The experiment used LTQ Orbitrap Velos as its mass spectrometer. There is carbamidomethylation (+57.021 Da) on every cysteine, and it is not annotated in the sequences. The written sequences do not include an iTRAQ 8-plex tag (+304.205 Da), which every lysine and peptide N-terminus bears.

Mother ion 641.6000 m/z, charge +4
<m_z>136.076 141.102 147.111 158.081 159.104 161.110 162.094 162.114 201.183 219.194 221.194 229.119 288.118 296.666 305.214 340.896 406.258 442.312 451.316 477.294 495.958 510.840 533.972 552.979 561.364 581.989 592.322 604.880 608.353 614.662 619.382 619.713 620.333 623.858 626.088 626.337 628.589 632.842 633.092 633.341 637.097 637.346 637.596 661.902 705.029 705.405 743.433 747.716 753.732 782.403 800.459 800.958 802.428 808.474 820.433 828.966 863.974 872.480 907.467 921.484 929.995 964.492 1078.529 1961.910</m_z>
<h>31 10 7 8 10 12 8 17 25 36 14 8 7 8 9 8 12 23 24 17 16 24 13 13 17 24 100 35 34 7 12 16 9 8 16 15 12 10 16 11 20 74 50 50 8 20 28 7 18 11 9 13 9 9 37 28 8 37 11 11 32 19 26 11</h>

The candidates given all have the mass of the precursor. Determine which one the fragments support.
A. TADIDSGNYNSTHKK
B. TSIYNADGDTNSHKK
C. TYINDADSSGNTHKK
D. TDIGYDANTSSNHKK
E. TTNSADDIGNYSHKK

Candidate A.

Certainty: 99%
Matched peaks:
- immonium Y, 136.08
- int DI, 229.12
- tag ion, 305.21
- y3+++, 340.90
- b1, 406.26
- y2++, 442.31
- y1, 451.32
- b2, 477.29
- y7+++, 495.96
- y3++, 510.84
- y8+++, 533.97
- y9+++, 552.98
- y4++, 561.36
- y10+++, 581.99
- b3, 592.32
- y5++, 604.88
- y11+++, 620.33
- parent-H2O++++, 637.10
- parent-NH3++++, 637.35
- parent-NH3++++ isotope, 637.60
- y6++, 661.90
- b14+++, 705.03
- b4, 705.41
- y7++, 743.43
- y8++, 800.46
- y8++ isotope, 800.96
- b5-H2O, 802.43
- b5, 820.43
- y9++, 828.97
- y10-NH3++, 863.97
- y10++, 872.48
- b6, 907.47
- y11-NH3++, 921.48
- y11++, 930.00
- b7, 964.49
- b8, 1078.53